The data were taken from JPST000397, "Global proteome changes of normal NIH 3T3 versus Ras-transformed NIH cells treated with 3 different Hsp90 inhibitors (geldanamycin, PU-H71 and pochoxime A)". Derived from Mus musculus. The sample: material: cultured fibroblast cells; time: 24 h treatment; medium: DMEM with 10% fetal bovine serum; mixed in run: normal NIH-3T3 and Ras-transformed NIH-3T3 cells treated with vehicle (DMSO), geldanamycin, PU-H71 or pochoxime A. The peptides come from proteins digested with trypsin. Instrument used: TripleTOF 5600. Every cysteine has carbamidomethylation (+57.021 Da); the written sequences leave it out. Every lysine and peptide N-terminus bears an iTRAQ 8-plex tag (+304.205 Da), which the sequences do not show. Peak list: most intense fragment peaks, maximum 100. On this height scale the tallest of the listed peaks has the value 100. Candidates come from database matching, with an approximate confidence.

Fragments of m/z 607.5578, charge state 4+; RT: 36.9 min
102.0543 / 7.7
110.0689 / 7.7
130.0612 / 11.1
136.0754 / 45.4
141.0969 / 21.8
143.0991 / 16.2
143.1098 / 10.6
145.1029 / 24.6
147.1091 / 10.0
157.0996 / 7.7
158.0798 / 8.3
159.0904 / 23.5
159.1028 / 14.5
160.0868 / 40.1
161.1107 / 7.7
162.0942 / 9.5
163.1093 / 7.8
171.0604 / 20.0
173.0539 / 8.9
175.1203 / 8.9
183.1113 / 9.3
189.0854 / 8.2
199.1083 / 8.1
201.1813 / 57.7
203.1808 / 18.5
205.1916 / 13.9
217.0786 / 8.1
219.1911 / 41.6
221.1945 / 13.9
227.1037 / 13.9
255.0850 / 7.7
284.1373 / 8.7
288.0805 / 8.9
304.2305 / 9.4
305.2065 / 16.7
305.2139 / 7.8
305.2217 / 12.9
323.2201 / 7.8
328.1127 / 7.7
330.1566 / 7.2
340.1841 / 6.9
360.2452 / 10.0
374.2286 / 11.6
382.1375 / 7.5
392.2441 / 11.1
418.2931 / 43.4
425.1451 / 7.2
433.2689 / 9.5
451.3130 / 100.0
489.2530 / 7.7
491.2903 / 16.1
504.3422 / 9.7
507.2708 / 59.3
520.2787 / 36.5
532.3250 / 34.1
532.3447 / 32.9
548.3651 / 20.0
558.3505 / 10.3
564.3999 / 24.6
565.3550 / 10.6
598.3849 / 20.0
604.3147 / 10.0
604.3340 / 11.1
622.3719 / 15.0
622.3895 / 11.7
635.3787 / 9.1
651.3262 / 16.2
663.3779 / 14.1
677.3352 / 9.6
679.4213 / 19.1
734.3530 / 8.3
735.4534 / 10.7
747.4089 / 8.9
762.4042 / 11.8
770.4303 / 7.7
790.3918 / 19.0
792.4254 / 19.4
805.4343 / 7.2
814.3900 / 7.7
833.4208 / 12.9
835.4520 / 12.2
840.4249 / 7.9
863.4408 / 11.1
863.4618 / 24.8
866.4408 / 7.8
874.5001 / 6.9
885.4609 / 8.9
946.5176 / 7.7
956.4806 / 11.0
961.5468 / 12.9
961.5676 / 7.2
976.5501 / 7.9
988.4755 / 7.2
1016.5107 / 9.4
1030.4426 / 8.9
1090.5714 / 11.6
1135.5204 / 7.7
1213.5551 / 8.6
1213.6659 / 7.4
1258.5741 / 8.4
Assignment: LNMEAINYM[Oxidation]AADGDFK
ID confidence: 0.99
Formula: C92[13C]14H167N25[15N]2O33S2 | Calculated mass: 2426.2071 Da | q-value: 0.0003 | Protein: Galectin-1 (Lgals1, P16045) | Residues: 113-128 | Protein's organism: Mus musculus | Residues the ladder does not order: Y8-A10, G13-D14
Explained peaks: 451.3130: y1; 136.0754: imm(Y); 418.2931: b1; 532.3447: b2; 863.4618: b5; 598.3849: y2; 792.4254: b4; 663.3779: b3; 1090.5714: b7; 956.4806: y6; 504.3422: a2; 635.3787: a3; 288.0805: internal-DGD; 885.4609: y5; 976.5501: b6; 305.2139: tag ion; 102.0543: imm(E); 770.4303: y4; 425.1451: internal-NYM[Oxidation]